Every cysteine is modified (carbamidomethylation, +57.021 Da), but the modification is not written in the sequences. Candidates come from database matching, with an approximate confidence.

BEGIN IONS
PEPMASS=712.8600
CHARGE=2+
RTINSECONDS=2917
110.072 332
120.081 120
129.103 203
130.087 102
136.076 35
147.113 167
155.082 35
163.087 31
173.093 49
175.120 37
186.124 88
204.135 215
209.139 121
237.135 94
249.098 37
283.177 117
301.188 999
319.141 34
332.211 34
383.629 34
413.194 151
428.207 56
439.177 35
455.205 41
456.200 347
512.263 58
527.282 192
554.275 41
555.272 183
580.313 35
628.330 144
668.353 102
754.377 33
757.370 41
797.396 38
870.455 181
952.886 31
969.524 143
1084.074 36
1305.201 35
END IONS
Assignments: {"110.072": "immonium H", "120.081": "immonium F", "129.103": "y1-H2O", "130.087": "y1-NH3", "147.113": "y1", "155.082": "internal PG", "163.087": "a1", "186.124": "y2-H2O", "204.135": "y2", "209.139": "internal HV-CO", "237.135": "internal HV", "283.177": "y3-H2O", "301.188": "y3", "319.141": "b2", "428.207": "a3", "439.177": "b3-NH3", "456.200": "b3", "527.282": "y5", "555.272": "b4", "628.330": "y6", "668.353": "b5", "757.370": "y7", "797.396": "b6", "870.455": "y8", "969.524": "y9"}
Proposed peptides:
#1 (carb)-FQHVIETPEPGK (prob. 90%)
Modifications: carbamylation on the N-terminus; Formula: C64H97N17O20; Error: -2.9 ppm; Matched intensity: 86%; Bonds covered: 9 of 11; Species: Homo sapiens; Observed mass: 1423.705 Da

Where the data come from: Sample source (organism): Homo sapiens. The protease used was trypsin. The fragments were produced by HCD.